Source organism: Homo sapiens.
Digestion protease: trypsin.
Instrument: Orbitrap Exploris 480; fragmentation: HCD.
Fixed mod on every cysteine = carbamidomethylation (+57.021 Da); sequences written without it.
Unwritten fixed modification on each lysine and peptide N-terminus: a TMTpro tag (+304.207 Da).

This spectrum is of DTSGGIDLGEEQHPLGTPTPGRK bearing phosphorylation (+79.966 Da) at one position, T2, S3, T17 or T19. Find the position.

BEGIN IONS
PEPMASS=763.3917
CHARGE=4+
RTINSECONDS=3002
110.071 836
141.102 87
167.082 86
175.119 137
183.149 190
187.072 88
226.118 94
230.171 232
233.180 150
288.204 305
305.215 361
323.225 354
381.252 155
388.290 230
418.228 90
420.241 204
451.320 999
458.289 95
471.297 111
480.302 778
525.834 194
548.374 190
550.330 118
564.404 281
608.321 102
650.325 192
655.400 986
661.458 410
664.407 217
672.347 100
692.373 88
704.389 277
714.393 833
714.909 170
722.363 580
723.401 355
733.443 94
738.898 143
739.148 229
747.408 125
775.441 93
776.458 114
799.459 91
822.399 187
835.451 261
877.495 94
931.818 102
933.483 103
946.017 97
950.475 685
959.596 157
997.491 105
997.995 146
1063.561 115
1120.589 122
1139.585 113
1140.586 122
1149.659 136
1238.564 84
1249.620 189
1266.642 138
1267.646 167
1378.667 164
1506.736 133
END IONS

T17 carries the modification: DTSGGIDLGEEQHPLGT(ph)PTPGRK. Ion evidence (y6 2+ at 480.302 and y6 at 959.596) fits T17, not T19. y10 2+ at 704.389, b5 at 722.363 and b7 at 950.475: consistent with T17, not with S3. With the modification on T17 there is a fit to y10 2+ at 704.389, b5 at 722.363 and b7 at 950.475; with it on T2 there is not.

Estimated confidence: secure, 99%
Peaks accounted for: {"451.320": "y1", "655.400": "y10-H3PO4 2+", "110.071": "imm(H)", "480.302": "y6 2+", "950.475": "b7", "722.363": "b5", "305.215": "whole tag", "704.389": "y10 2+", "835.451": "b6", "739.148": "p-H3PO4 4+ isotope", "420.241": "b1", "1249.620": "b10", "822.399": "b13 2+", "1378.667": "b11", "959.596": "y6", "381.252": "y4 2+", "997.995": "b17-H3PO4 2+ isotope", "738.898": "p-H3PO4 4+", "1506.736": "b12", "1120.589": "b9", "550.330": "y8-H3PO4 2+", "1063.561": "b8", "471.297": "y6-H2O 2+", "997.491": "b17-H3PO4 2+", "608.321": "b3", "187.072": "internal GE"}